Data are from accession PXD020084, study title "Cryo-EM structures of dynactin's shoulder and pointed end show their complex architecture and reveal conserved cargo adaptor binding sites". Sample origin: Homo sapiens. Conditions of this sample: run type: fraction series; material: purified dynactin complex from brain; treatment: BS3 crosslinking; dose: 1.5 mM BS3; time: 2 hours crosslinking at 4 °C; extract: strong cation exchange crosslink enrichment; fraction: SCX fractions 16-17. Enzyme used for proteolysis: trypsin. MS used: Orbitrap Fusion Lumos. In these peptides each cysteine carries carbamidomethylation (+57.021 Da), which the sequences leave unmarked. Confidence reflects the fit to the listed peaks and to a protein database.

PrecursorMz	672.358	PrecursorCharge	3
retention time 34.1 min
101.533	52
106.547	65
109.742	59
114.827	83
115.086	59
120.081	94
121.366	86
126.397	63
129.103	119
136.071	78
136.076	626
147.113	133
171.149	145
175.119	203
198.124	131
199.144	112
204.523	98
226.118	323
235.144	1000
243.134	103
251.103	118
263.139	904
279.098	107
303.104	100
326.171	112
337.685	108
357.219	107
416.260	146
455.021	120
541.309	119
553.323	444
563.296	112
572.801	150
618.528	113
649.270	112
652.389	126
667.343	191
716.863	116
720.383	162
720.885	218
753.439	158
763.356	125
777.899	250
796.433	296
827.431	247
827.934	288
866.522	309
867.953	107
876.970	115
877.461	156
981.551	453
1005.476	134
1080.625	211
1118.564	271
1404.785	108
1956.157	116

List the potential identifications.
YVVVDSGGGTVDLTVHQIR
Assignment confidence: almost certain
Not ruled out: -

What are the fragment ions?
{"immonium Y": 136.076, "VV-CO internal": 171.149, "y1": 175.119, "VV internal": 199.144, "a2": 235.144, "b2": 263.139, "y3": 416.260, "y4": 553.323, "y5": 652.389, "y14^2+": 720.383, "y14^2+ 13C": 720.885, "y6": 753.439, "y15^2+": 777.899, "y16^2+": 827.431, "y16^2+ 13C": 827.934, "y7": 866.522, "y17-H2O^2+": 867.953, "y17^2+": 876.970, "y8": 981.551, "y9": 1080.625}

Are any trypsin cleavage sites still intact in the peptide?
No missed cleavages.

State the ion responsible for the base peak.
The peak at m/z 235.144 belongs to a2, i.e. the first 2 residues (YV), charge 1+, minus CO.